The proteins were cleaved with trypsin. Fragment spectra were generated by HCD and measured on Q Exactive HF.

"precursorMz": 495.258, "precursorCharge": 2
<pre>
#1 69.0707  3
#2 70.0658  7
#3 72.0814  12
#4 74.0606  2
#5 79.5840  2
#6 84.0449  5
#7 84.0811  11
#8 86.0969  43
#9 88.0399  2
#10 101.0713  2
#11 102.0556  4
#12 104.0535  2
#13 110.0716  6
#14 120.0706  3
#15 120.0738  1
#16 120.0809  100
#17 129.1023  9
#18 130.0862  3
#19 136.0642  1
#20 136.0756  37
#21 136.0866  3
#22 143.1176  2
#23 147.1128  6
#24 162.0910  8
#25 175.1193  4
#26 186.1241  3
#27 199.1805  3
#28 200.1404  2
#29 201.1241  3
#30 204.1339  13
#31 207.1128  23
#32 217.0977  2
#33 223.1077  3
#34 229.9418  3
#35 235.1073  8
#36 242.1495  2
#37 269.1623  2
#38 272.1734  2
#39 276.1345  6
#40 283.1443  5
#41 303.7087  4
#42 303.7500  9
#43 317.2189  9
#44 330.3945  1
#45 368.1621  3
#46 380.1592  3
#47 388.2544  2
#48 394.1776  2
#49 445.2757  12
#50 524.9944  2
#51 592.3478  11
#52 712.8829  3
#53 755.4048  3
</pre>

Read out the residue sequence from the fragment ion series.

Precursor at m/z 495.258 and 2+, hence neutral mass 988.501 Da.

y series read C-terminus first; origin at water plus a proton (19.018):
y1 147.1128: +128.0950 = K
y2 204.1339: +57.0211 = G
y3 317.2189: +113.0850 = L/I
y4 388.2544: +71.0355 = A
y5 445.2757: +57.0213 = G
y6 592.3478: +147.0721 = F
y7 755.4048: +163.0570 = Y
Final y -> MH+: 234.10 = a gap, perhaps A + Y, or F + S, or H + P

Together the steps give {234.10}YFGALGK, with each open stretch written as its mass. L stands for leucine or isoleucine, which have the same mass.

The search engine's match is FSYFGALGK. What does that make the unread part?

234.10 = FS (calculated 234.100)
Peptide mass: 988.502 Da (calculated).

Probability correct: 0.99
Assignments:
| m/z | ion |
|---|---|
| 120.08 | F immonium |
| 86.10 | L/I immonium |
| 136.08 | Y immonium |
| 207.11 | a2 |
| 204.13 | y2 |
| 445.28 | y5 |
| 84.08 | K-NH3 immonium |
| 592.35 | y6 |
| 317.22 | y3 |
| 129.10 | y1-H2O |
| 235.11 | b2 |
| 147.11 | y1 |
| 276.13 | int(FGA) |
| 130.09 | y1-NH3 |
| 186.12 | y2-H2O |
| 368.16 | int(YFG) |
| 755.40 | y7 |
| 380.16 | b3-H2O |
| 388.25 | y4 |
| 242.15 | int(GAL) |
| 217.10 | b2-H2O |